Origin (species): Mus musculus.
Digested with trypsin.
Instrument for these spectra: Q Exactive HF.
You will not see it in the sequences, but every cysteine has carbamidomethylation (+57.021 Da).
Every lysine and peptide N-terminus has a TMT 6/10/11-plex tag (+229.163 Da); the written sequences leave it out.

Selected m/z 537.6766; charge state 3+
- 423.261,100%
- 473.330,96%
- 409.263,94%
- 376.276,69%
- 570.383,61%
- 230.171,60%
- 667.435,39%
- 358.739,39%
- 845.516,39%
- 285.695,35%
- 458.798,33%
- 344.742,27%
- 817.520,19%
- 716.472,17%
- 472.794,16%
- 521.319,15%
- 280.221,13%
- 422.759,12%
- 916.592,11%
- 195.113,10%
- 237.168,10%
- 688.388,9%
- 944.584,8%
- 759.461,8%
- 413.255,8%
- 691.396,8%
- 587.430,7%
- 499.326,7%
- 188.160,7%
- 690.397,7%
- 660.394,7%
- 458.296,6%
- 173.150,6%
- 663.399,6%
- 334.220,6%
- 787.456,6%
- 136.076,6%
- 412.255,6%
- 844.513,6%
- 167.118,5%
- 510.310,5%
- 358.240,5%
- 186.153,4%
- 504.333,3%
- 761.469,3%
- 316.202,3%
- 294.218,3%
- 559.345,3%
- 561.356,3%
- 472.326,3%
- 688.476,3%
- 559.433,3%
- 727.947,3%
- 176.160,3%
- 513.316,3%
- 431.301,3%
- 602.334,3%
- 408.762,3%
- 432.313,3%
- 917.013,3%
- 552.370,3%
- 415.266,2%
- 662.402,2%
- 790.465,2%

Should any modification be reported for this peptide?
No, none.

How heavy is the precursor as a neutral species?
By the relation M = (m/z − 1.00728) × 3, M is 1610.008 Da.

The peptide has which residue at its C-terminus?
Lysine [K].

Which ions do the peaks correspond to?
[(376.276, "y1 +K"), (473.330, "y2 +P"), (237.168, "y2²⁺"), (570.383, "y3 +P"), (285.695, "y3²⁺"), (667.435, "y4 +P"), (334.220, "y4²⁺"), (587.430, "b1 +K"), (294.218, "b1²⁺"), (716.472, "b2 +E"), (358.739, "b2²⁺"), (845.516, "b3 +E"), (423.261, "b3²⁺"), (944.584, "b4 +V"), (472.794, "b4²⁺"), (521.319, "b5²⁺ +P"), (552.370, "y3-H2O"), (559.433, "a1"), (688.476, "a2"), (817.520, "a3"), (916.592, "a4"), (167.118, "internal PP-CO"), (195.113, "internal PP"), (230.171, "intact tag")]

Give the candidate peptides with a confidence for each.
KEEVPPPK
Confidence: high, 99%

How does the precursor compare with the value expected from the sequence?
With a calculated m/z of 537.6743, the error comes to +4.2 ppm.